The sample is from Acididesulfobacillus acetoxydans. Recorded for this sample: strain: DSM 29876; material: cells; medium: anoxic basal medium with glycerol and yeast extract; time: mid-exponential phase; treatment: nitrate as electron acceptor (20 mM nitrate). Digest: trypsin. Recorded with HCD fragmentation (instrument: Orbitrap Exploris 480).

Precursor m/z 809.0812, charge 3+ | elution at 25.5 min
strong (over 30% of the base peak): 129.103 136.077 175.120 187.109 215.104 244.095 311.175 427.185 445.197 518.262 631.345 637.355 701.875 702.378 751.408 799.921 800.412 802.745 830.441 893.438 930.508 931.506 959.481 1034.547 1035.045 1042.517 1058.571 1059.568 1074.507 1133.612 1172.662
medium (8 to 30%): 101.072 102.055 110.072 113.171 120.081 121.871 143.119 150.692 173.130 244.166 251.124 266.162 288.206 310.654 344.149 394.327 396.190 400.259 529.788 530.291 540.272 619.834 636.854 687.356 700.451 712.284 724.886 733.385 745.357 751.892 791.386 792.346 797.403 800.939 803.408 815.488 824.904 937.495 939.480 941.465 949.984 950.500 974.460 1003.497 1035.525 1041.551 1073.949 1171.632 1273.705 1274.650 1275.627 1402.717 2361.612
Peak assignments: 175.120 y1 +R; 518.262 y4 +EVD; 631.345 y5 +L; 702.378 y6 +A; 830.441 y7 +Q; 959.481 y8 +E; 1074.507 y9 +D; 1274.650 y11 +SI; 824.904 y14²⁺ +KN(deam)M; 893.438 y15²⁺ +H; 949.984 y16²⁺ +I; 1035.045 y18²⁺ +GI; 244.095 b3 +EGG; 251.124 y4-NH3²⁺; 941.465 y8-H2O; 396.190 b5-H2O; 102.055 a1; 803.408 prec-NH3³⁺; 344.149 int(EVD); 445.197 int(SIDE); 101.072 Q immonium; 110.072 H immonium
Proposed sequence: EGGIGIIHKN(deam)MSIDEQALEVDR [80%]
Precursor neutral mass: 2424.222 Da